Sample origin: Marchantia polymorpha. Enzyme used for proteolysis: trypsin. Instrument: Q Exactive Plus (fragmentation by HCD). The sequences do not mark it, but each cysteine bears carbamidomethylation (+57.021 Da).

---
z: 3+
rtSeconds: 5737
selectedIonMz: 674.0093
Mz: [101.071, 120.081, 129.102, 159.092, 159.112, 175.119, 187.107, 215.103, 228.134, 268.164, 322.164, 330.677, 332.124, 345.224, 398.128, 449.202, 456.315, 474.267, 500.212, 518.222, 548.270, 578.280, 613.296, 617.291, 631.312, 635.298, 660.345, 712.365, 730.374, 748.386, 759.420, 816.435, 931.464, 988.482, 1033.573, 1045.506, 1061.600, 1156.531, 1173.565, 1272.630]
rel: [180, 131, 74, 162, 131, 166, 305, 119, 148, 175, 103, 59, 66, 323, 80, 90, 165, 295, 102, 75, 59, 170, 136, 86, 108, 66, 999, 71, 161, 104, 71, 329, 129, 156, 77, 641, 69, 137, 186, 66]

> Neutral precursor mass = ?
First m/z − 1.00728, then × 3: 2019.006 Da.

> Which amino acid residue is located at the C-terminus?
Arginine, i.e. R.

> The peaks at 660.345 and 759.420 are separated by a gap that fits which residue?
The interval measures 99.075 and matches valine (V), residue mass 99.068.

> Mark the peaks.
  101.071 imm(Q)
  120.081 imm(F)
  159.092 imm(W)
  159.112 a2
  175.119 y1
  187.107 b2
  228.134 internal VQ
  268.164 b3-H2O
  322.164 y5-NH3(2+)
  330.677 y5(2+)
  345.224 y3
  449.202 internal SVFD
  474.267 y4
  548.270 b5
  578.280 y11-H2O(2+)
  617.291 b6-H2O
  635.298 b6
  660.345 y5
  730.374 b7-H2O
  748.386 b7
  759.420 y6
  816.435 y7
  931.464 y8
  988.482 y9
  1045.506 y10
  1156.531 y11-NH3
  1173.565 y11
  1272.630 y12

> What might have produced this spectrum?
VSVFDSIVQGGDGVWEGLR (prob. 0.99)

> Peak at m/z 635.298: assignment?
The identity of the m/z 635.298 peak is b6: the first 6 residues (VSVFDS), charge 1+.

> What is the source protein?
Branched-chain-amino-acid aminotransferase-like protein 1 (Mp_3g07830, A0AAF6AYH8), residues 301 to 319; it is shared, with other genes numbering 1.

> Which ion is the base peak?
The peak at m/z 660.345 is y5: the last 5 residues (WEGLR), charge 1+.